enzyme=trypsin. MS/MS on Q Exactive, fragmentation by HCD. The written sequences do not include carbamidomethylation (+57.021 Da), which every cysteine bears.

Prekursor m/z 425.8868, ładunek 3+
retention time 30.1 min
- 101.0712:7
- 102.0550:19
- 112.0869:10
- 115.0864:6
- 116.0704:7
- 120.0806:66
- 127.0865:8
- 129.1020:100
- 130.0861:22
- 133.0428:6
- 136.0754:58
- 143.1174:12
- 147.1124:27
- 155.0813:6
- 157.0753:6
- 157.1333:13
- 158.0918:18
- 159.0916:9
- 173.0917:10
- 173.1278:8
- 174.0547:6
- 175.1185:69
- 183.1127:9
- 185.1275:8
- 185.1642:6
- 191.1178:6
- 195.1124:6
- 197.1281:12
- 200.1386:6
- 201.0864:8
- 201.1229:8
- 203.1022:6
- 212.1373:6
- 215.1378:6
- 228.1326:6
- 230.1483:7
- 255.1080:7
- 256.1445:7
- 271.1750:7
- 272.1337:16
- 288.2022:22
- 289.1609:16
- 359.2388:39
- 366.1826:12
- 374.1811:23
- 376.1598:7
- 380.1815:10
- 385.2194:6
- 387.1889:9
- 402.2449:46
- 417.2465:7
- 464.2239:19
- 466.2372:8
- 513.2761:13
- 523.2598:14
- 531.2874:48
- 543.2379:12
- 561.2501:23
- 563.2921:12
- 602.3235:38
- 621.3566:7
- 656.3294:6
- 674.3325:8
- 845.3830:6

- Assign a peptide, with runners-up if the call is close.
  1. N(+0.98)TKSEIAELNR - high

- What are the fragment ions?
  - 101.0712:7 unknown
- 102.0550:19 imm E
- 112.0869:10 imm R-17
- 115.0864:6 unknown
- 116.0704:7 unknown
- 120.0806:66 unknown
- 127.0865:8 unknown
- 129.1020:100 unknown
- 130.0861:22 unknown
- 133.0428:6 unknown
- 136.0754:58 unknown
- 143.1174:12 unknown
- 147.1124:27 unknown
- 155.0813:6 unknown
- 157.0753:6 unknown
- 157.1333:13 unknown
- 158.0918:18 y1-17
- 159.0916:9 unknown
- 173.0917:10 b3^2+
- 173.1278:8 unknown
- 174.0547:6 unknown
- 175.1185:69 y1
- 183.1127:9 unknown
- 185.1275:8 unknown
- 185.1642:6 unknown
- 191.1178:6 unknown
- 195.1124:6 unknown
- 197.1281:12 unknown
- 200.1386:6 unknown
- 201.0864:8 unknown
- 201.1229:8 unknown
- 203.1022:6 unknown
- 212.1373:6 unknown
- 215.1378:6 unknown
- 228.1326:6 unknown
- 230.1483:7 unknown
- 255.1080:7 unknown
- 256.1445:7 unknown
- 271.1750:7 unknown
- 272.1337:16 y2-17
- 288.2022:22 unknown
- 289.1609:16 y2
- 359.2388:39 unknown
- 366.1826:12 unknown
- 374.1811:23 unknown
- 376.1598:7 unknown
- 380.1815:10 unknown
- 385.2194:6 y3-17
- 387.1889:9 unknown
- 402.2449:46 y3
- 417.2465:7 unknown
- 464.2239:19 unknown
- 466.2372:8 unknown
- 513.2761:13 y4-18
- 523.2598:14 unknown
- 531.2874:48 y4
- 543.2379:12 b5-18
- 561.2501:23 b5
- 563.2921:12 unknown
- 602.3235:38 y5
- 621.3566:7 unknown
- 656.3294:6 b6-18
- 674.3325:8 b6
- 845.3830:6 unknown

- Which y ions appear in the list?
  y1, y2, y3, y4 and y5.

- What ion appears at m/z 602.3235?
  Ion y5 is the peak at m/z 602.3235: the last 5 residues (AELNR), charge 1+.

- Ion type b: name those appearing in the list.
  b3, b5 and b6.

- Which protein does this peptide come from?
  Keratin, type II cytoskeletal 4 (KRT4, P19013, Homo sapiens), residues 350 to 360.